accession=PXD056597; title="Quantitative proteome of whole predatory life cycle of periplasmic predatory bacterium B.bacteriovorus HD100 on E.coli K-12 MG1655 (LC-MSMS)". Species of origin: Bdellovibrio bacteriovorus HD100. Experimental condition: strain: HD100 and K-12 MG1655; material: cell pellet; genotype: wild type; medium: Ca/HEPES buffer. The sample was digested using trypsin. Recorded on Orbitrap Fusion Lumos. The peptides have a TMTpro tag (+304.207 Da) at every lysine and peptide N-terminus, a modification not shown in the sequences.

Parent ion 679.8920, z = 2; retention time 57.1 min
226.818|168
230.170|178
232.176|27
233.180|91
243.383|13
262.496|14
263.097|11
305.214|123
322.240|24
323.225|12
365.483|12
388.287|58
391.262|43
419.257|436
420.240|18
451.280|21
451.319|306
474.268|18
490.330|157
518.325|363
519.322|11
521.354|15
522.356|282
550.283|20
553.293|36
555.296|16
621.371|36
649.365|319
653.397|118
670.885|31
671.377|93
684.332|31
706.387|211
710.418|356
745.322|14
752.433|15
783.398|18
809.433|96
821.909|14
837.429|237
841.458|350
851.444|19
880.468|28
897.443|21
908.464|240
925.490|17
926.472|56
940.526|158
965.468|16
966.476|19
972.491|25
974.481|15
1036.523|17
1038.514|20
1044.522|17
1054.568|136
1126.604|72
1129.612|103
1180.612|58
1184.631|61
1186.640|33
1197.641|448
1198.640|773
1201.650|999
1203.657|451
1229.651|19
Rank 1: NVMGMAK (very strong)
Modifications: only the fixed ones
Monoisotopic mass: 1357.7707 Da
Precursor error: -0.9 ppm
Explained intensity: 48%
Bonds covered: 6 of 6
Source protein: L-glutamate gamma-semialdehyde dehydrogenase (putA, Q6MNK1)
Neutral mass: 1357.769 Da
Order taken from the database: none
Peak assignments:
y1 +K 451.319
y2 +A 522.356
y3 +M 653.397
y4 +G 710.418
y5 +M 841.458
y6 +V 940.526
b1 +N 419.257
b2 +V 518.325
b3 +M 649.365
b4 +G 706.387
b5 +M 837.429
b6 +A 908.464
a1 391.262
a2 490.330
a3 621.371
a5 809.433
a6 880.468
precursor-H2O++ 670.885
precursor-NH3++ 671.377
cleaved tag 305.214